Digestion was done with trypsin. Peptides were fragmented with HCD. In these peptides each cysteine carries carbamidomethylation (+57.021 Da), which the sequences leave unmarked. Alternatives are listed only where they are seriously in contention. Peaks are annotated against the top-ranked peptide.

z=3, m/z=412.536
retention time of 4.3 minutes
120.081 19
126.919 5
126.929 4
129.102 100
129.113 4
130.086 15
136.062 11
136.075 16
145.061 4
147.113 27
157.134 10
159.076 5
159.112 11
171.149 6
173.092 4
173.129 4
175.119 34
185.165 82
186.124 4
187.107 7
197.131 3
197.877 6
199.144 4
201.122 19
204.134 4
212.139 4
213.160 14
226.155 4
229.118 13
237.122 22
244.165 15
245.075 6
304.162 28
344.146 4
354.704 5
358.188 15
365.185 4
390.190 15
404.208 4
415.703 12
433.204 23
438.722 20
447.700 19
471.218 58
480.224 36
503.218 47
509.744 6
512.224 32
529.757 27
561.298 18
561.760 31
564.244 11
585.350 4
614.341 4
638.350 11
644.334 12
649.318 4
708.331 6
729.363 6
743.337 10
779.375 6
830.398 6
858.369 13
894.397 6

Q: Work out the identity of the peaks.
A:
ion	m/z
imm(R)	129.113
y1	175.119
a2	185.165
b2	213.160
y2	304.162
internal-VED	344.146
y6-CH4SO(2+)	358.188
y6(2+)	390.190
y7-CH4SO(2+)	415.703
y3	433.204
y7(2+)	447.700
y8-CH4SO(2+)	480.224
y8-H2O(2+)	503.218
y8(2+)	512.224
y9-CH4SO(2+)	529.757
y4	561.298
y9(2+)	561.760
y5-CH4SO	644.334
y5	708.331
y6	779.375
y7-CH4SO	830.398
y7	894.397

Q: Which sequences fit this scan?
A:
1) LVEDAM[Oxidation]KEER (prob. 0.99)

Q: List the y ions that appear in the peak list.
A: y1, y2, y3, y4, y5, y6, y7, y8 and y9.

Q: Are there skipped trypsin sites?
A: 1, located after K7.